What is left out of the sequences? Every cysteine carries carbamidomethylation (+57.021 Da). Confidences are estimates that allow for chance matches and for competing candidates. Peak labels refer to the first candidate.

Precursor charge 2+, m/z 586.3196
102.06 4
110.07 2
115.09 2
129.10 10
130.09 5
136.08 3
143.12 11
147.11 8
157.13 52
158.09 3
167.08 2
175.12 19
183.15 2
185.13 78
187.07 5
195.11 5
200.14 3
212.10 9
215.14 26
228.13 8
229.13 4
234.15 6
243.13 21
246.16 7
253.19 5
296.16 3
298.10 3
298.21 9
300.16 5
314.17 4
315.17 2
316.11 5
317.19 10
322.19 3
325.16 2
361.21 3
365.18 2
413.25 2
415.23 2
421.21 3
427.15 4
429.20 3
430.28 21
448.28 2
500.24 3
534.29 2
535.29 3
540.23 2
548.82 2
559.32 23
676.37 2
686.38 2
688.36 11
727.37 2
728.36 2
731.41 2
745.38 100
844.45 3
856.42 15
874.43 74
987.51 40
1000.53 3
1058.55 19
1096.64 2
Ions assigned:
* 175.12 = y1
* 246.16 = y2
* 317.19 = y3
* 430.28 = y4
* 559.32 = y5
* 688.36 = y6
* 745.38 = y7
* 874.43 = y8
* 987.51 = y9
* 1058.55 = y10
* 185.13 = b2
* 298.21 = b3
* 158.09 = y1-17
* 229.13 = y2-17
* 413.25 = y4-17
* 727.37 = y7-18
* 728.36 = y7-17
* 856.42 = y8-18
* 157.13 = a2
* 187.07 = int(EG)
* 215.14 = int(LE-28)
* 243.13 = int(LE)
* 296.16 = int(ALE-18)
* 298.10 = int(EGE-18)
* 300.16 = int(LEG)
* 314.17 = int(ALE)
* 316.11 = int(EGE)
* 429.20 = int(LEGE)
* 102.06 = immonium E
Likeliest peptide: LALEGEELAAR
Reliability: 99%
Modified residues: none; Theoretical neutral mass: 1170.6245 Da; Precursor mass error: +0.2 ppm; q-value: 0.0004; Protein: Phenylalanine--tRNA ligase alpha subunit (pheS, A0A177N534); Location: 77-87; Order not shown by the fragments: none

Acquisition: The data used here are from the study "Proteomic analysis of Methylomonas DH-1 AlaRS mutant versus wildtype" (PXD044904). The origin of the sample is Methylomonas sp. The study asks why a single-point mutation (L219M) in alanyl-tRNA synthetase raises lactate tolerance in the methanotroph Methylomonas sp. DH-1. Whole-cell proteomes of strains carrying wild-type AlaRS or AlaRS L219M were compared under normal growth and lactate stress. The sample: strain: DH-1; material: cells; medium: nitrate mineral salts medium with 20% methane. The peptides come from proteins digested with trypsin. These are HCD spectra acquired on Q Exactive Plus.